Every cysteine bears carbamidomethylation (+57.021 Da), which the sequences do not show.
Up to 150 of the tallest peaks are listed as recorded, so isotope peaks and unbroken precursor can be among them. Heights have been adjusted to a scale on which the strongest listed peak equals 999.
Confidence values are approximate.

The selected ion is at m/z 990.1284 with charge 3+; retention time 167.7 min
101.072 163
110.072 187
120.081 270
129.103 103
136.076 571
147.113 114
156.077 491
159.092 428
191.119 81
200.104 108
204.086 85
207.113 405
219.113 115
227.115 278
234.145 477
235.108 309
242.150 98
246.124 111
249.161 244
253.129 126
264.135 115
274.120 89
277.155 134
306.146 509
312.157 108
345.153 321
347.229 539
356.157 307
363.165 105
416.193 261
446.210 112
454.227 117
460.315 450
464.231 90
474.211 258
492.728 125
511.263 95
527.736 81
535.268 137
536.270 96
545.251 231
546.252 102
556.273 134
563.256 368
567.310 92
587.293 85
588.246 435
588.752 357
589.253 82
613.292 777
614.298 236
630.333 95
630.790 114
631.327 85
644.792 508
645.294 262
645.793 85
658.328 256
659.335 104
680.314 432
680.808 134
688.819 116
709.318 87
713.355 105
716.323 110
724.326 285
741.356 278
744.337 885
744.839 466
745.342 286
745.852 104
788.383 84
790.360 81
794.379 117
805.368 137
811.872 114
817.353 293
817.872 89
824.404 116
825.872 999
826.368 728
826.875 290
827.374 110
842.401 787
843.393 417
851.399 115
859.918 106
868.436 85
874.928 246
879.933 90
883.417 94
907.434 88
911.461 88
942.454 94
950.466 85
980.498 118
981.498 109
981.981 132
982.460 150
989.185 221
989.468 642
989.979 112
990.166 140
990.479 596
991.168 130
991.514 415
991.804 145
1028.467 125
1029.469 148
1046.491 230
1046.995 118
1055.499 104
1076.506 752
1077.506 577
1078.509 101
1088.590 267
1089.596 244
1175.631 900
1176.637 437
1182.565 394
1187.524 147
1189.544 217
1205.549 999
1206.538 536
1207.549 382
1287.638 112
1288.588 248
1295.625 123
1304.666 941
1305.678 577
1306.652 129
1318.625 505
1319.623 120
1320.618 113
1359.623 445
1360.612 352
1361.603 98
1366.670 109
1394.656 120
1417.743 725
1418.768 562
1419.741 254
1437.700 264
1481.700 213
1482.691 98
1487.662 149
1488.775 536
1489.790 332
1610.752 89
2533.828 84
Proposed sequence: AYAANSHQGQM[Oxidation]LAQYIESFTQGSIEAH 99%
Modifications: oxidation on M11 | Elemental formula: C128H190N36O44S | Calculated monoisotopic mass: 2967.3457 Da | Bond coverage: 17 of 26 | Protein: Dipeptidyl peptidase 3 (DPP3, Q9NY33) | Protein positions: 267-293 | Protein's organism: Homo sapiens
Fragment assignments: [(101.072, "Imm-Q"), (110.072, "Imm-H"), (120.081, "Imm-F"), (136.076, "Imm-Y"), (156.077, "y1"), (200.104, "int. AQ"), (207.113, "a2"), (227.115, "y2"), (235.108, "b2"), (249.161, "int. YI-CO"), (277.155, "int. YI"), (306.146, "b3"), (356.157, "y3"), (363.165, "int. AQY"), (446.210, "int. GQM[Oxidation]L"), (556.273, "y5"), (588.246, "b11(2+)"), (588.752, "b11(2+)+i"), (589.253, "b11(2+)+2i"), (613.292, "y6"), (614.298, "y6+i"), (644.792, "b12(2+)"), (645.294, "b12(2+)+i"), (645.793, "b12(2+)+2i"), (680.314, "b13(2+)"), (724.326, "y7-NH3"), (741.356, "y7"), (744.337, "b14(2+)"), (744.839, "b14(2+)+i"), (745.342, "b14(2+)+2i"), (805.368, "y14(2+)"), (817.353, "b15-NH3(2+)"), (824.404, "y8-H2O"), (825.872, "b15(2+)"), (826.368, "b15(2+)+i"), (826.875, "b15(2+)+2i"), (827.374, "b15(2+)+3i"), (842.401, "y8"), (1028.467, "b10"), (1029.469, "b10+i"), (1076.506, "y10"), (1077.506, "y10+i"), (1078.509, "y10+2i"), (1187.524, "y11-H2O"), (1205.549, "y11"), (1288.588, "b12"), (1295.625, "b13-CH4SO"), (1318.625, "y12"), (1319.623, "y12+i"), (1320.618, "y12+2i"), (1359.623, "b13"), (1481.700, "y13"), (1487.662, "b14")]

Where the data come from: Species: Homo sapiens. The fragments were produced by HCD.